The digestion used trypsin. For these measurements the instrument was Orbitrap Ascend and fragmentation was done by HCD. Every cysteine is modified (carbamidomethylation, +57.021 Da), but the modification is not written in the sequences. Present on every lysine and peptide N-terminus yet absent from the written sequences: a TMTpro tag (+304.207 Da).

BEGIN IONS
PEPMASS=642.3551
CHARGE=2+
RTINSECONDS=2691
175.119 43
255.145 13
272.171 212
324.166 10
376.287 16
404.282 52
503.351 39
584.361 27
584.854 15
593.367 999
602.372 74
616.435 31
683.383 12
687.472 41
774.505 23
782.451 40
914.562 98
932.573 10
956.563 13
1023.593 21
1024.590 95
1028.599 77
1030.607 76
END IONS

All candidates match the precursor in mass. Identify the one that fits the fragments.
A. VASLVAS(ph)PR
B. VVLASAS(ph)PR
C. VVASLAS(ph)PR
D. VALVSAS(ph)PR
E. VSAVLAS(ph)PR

The answer is VVLASAS(ph)PR, option B. Compare the matched b and y ions: 4 for A, 7 for B, 5 for C, 5 for D and 4 for E.

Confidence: firm, 99%
What each peak is:
| m/z | ion |
|---|---|
| 593.367 | precursor-H3PO4^2 |
| 272.171 | y2 |
| 914.562 | b7-H3PO4 |
| 404.282 | b1 |
| 175.119 | y1 |
| 687.472 | b4 |
| 782.451 | y8-H3PO4 |
| 503.351 | b2 |
| 616.435 | b3 |
| 774.505 | b5 |
| 376.287 | a1 |
| 255.145 | y2-NH3 |
| 683.383 | y7-H3PO4 |